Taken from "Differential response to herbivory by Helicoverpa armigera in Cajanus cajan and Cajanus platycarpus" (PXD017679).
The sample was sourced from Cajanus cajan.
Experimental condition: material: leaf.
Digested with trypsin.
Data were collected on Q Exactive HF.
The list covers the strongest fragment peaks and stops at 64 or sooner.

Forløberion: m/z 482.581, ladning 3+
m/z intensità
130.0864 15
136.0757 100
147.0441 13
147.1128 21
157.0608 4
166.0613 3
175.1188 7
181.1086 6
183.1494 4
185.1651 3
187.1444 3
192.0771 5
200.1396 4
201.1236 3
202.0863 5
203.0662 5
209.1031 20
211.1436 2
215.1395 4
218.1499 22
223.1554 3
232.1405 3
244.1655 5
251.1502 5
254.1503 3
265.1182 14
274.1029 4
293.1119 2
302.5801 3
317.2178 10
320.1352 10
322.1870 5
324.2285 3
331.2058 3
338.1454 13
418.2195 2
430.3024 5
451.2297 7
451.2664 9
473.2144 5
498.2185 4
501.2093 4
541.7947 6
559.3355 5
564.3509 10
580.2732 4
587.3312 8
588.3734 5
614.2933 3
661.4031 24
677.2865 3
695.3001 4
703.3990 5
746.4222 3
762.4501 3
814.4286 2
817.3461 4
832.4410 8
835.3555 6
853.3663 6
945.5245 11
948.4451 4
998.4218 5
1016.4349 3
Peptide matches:
* YEAHLEDGTLVAK [very high, 99%]
Mods: none
Elemental formula: C64H100N16O22
Explained intensity: 66%
Cleavages seen: 10 of 12
Protein match: peptidylprolyl isomerase (KK1_022940, A0A151T0E7)
Protein positions: 183-195
Species: Cajanus cajan
Residues whose order the peaks leave open: Y1-E2, G8-T9
Ions assigned:
ion	m/z
y1	147.1128
y2	218.1499
y3	317.2178
y4	430.3024
y6	588.3734
y7	703.3990
y8	832.4410
y9	945.5245
y10++	541.7947
b2	293.1119
b4	501.2093
b5	614.2933
b9	1016.4349
y1-NH3	130.0864
y2-H2O	200.1396
y2-NH3	201.1236
y8-H2O	814.4286
b9-H2O	998.4218
a2	265.1182
a4	473.2144
internal-AH-CO	181.1086
internal-TL-CO	187.1444
internal-AH	209.1031
internal-TL	215.1395
internal-HL-CO	223.1554
internal-HL	251.1502
internal-DGT	274.1029
internal-EAH-H2O	320.1352
internal-AHL	322.1870
internal-EAH	338.1454
internal-EAHL	451.2297
imm Y	136.0757